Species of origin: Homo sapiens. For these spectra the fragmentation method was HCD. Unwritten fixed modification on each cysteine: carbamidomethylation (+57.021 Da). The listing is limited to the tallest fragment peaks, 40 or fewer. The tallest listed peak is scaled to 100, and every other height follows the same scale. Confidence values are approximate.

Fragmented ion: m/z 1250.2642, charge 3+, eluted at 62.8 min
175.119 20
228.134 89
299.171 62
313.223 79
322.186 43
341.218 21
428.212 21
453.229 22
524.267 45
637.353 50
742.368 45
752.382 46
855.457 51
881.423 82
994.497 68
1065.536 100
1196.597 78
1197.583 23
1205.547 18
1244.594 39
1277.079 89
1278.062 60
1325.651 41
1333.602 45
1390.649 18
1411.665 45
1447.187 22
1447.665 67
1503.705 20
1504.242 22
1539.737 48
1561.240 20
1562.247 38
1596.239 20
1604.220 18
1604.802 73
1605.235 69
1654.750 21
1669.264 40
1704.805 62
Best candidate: GAISQANINLIGSHCGVSTGEDGVSQMALEDLAMFR
Assignment confidence: very likely
Runners-up: none close
Mods: only the fixed ones | Formula: C156H254N46O55S3 | Precursor error: +1.4 ppm | Explained intensity: 51% | Cleavages seen: 11 of 35 | Source protein: Transketolase-like protein 2 (TKTL2, Q9H0I9) | Position in protein: 407-442 | Order taken from the database: G1-V24, S25-Q26
Annotation: y(1) 175.119 | int NI 228.134 | int ANI 299.171 | y(2) 322.186 | int INL 341.218 | y(3) 453.229 | y(4) 524.267 | y(5) 637.353 | y(6) 752.382 | y(7) 881.423 | y(8) 994.497 | y(9) 1065.536 | y(10) 1196.597 | prec-NH3 3+ 1244.594 | b(26) 2+ 1277.079 | b(27)-H2O 2+ 1333.602 | y(12) 1411.665